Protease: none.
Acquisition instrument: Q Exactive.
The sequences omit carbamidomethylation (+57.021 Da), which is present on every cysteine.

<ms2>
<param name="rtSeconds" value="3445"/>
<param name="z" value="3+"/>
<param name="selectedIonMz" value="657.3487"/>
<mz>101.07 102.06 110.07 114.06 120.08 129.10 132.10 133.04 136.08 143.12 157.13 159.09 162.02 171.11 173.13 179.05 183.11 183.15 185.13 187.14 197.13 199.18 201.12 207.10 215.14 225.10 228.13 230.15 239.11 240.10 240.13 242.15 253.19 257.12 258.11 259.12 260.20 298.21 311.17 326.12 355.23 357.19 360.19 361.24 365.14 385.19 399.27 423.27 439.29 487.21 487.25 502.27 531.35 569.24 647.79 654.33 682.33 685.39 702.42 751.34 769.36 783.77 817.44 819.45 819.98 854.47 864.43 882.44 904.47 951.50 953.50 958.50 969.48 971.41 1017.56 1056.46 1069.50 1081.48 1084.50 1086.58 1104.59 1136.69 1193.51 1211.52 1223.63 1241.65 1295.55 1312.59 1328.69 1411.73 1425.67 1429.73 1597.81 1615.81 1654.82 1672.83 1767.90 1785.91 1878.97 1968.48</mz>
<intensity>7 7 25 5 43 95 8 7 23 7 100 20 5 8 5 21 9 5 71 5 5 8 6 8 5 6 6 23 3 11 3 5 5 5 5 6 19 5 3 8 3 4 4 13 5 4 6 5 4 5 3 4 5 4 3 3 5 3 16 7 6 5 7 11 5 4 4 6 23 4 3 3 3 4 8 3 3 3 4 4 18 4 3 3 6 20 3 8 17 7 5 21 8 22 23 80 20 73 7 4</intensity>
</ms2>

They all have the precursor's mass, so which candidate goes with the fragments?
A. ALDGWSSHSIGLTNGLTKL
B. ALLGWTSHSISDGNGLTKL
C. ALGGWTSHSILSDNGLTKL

Option B, ALLGWTSHSISDGNGLTKL. Matched b and y ion counts: 6 for A, 18 for B and 7 for C.

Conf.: 99%
Peak annotations:
110.07,immonium H
132.10,y1
143.12,int LG-CO
157.13,a2
159.09,immonium W
171.11,int LG
173.13,int SI-CO
183.11,int SI-H2O
185.13,b2
187.14,int LT-CO
197.13,int LT-H2O
201.12,int SI
215.14,int LT
225.10,int SH
230.15,int TK
260.20,y2
298.21,b3
355.23,b4
357.19,int LGW
361.24,y3
531.35,y5
685.39,y7-NH3
702.42,y7
817.44,y8
904.47,y9
1017.56,y10
1086.58,y11-H2O
1104.59,y11
1223.63,y12-H2O
1241.65,y12
1328.69,y13
1411.73,y14-H2O
1429.73,y14
1597.81,y15-H2O
1615.81,y15
1654.82,y16-H2O
1672.83,y16
1767.90,y17-H2O
1785.91,y17